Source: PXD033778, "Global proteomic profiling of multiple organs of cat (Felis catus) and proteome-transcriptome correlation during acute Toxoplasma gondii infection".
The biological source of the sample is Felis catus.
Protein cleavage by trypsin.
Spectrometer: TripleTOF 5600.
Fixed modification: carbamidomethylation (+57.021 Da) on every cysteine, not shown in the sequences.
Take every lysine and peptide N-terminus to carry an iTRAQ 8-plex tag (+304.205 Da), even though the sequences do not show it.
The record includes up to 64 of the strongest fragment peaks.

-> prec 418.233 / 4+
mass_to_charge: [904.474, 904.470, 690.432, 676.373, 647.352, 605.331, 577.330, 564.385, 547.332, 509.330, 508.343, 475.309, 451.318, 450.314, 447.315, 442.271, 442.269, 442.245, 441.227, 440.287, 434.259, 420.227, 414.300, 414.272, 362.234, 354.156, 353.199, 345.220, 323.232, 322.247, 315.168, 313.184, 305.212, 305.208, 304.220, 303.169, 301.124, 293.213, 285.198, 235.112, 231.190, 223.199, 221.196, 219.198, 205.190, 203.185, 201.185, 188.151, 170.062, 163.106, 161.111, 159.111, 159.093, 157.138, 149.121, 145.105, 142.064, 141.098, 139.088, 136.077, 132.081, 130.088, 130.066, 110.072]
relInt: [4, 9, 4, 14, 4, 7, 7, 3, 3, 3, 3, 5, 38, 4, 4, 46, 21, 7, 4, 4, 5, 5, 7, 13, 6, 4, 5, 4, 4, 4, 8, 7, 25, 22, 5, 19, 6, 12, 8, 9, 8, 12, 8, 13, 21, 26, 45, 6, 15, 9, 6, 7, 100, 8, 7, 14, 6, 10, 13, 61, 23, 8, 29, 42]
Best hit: HYALDEWK - fairly high
Modified residues: only the fixed ones; Chemical formula: C64[13C]14H116N18[15N]2O20; Calculated mass: 1668.9085 Da; Bonds covered: 5 of 7; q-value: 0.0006
Labelled peaks:
H immonium 110.072
Y immonium 136.077
W immonium 159.093
b2++ 303.169
intact tag 305.212
a1 414.272
b1 442.271
y1 451.318
a2 577.330
b2 605.331
b3 676.373
b5 904.474